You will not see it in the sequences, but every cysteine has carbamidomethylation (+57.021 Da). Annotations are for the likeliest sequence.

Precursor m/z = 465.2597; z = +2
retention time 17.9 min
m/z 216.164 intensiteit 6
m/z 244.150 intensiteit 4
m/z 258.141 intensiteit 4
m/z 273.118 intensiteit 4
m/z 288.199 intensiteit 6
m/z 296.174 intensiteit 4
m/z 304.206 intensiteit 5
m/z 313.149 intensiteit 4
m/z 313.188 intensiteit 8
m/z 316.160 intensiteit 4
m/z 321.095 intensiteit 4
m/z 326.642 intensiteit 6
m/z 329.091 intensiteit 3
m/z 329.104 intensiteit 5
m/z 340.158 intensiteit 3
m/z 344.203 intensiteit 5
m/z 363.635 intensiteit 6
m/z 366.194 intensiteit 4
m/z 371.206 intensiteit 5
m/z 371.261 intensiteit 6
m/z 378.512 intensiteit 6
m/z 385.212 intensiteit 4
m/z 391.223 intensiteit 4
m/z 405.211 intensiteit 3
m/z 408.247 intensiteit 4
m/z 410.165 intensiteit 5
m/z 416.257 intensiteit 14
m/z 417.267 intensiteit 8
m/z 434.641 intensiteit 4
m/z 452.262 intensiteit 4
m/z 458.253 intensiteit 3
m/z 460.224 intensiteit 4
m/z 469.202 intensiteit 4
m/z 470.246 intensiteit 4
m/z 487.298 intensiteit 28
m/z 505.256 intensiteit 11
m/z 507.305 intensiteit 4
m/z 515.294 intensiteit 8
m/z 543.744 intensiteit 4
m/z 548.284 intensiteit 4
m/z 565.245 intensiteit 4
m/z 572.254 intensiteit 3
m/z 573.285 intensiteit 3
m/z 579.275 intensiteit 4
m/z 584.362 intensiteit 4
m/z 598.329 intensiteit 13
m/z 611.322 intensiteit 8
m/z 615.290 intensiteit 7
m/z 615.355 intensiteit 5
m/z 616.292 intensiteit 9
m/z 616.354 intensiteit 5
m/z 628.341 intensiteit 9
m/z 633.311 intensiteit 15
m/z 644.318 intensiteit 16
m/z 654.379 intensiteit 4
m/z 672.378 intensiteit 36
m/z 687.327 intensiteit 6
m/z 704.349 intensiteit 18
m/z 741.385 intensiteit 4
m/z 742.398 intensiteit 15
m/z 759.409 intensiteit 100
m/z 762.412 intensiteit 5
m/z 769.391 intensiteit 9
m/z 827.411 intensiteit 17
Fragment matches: 759.409 y8+ | 672.378 y7+ | 487.298 y5+ | 742.398 y8-NH3+ | 416.257 y4+ | 598.329 y6-NH3+ | 288.199 y2+ | 371.206 y8-H2O++ | 615.355 y6+ | 741.385 y8-H2O+ | 273.118 int. SGQ | 244.150 y5++ | 258.141 b3+
Leading candidate: GISGQAGAIR
How sure: 99%
Lower-ranked matches: none
Elemental formula: C38H68N14O13
Calculated mass: 928.5090 Da
Mass error: -4.5 ppm
Share of listed intensity explained: 44%
Bonds covered: 6 of 9
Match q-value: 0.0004
Precursor neutral mass: 928.505 Da
Termini: one end was not made by the enzyme
Residues whose order the peaks leave open: G1-I2, G7-A8, I9-R10

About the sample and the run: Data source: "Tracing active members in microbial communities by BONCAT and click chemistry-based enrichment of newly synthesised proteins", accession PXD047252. The study covers Saccharomyces cerevisiae and Escherichia coli str. K-12 substr. W3110. Experimental condition: extract: newly synthesised protein eluate (amino acid-blocked streptavidin beads). The protein sample was treated with trypsin for digestion. Spectra were acquired on Bruker Daltonics timsTOF series.